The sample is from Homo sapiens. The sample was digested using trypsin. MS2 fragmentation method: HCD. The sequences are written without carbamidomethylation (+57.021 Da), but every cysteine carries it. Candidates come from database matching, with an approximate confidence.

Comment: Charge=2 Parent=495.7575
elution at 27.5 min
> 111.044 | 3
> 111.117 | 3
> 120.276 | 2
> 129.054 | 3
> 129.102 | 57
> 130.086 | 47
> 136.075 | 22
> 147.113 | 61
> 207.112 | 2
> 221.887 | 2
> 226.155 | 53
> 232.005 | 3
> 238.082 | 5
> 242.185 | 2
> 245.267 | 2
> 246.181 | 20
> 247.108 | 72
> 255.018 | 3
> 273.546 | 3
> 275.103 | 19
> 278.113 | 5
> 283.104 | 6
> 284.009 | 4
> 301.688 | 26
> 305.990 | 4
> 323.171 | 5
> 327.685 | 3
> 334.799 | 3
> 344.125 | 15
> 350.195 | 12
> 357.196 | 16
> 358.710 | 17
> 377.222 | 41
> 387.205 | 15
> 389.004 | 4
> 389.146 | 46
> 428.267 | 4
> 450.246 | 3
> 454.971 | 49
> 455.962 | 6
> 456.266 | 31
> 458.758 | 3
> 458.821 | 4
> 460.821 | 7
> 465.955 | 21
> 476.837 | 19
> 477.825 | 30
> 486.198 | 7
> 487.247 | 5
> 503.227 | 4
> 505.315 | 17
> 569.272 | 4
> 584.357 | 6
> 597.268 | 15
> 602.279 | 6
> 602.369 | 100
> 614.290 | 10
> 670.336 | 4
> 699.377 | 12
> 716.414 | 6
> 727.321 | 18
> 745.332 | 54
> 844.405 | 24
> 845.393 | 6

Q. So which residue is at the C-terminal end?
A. It is lysine (K).

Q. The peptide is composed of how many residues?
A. Peptide length = 8 residues.

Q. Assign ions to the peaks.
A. 147.113 y1, 246.181 y2, 377.222 y3, 505.315 y4, 602.369 y5, 301.688 y5^2+, 716.414 y6, 358.710 y6^2+, 275.103 b2, 389.146 b3, 486.198 b4, 614.290 b5, 745.332 b6, 844.405 b7, 129.102 y1-18, 130.086 y1-17, 350.195 y6-17^2+, 597.268 b5-17, 727.321 b6-18, 247.108 a2, 487.247 parent-17^2+, 226.155 int(PK), 278.113 int(YN), 357.196 int(PKM), 456.266 int(PKMV), 136.075 Imm-Y

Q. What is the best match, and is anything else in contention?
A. [Gln->pyro-Glu]-QYNPKMVK, 99%

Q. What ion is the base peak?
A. Assignment for m/z 602.369: y5, i.e. the last 5 residues (PKMVK), charge 1+.

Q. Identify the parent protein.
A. Hypoxanthine-guanine phosphoribosyltransferase (HPRT1, P00492), residues 152 to 159.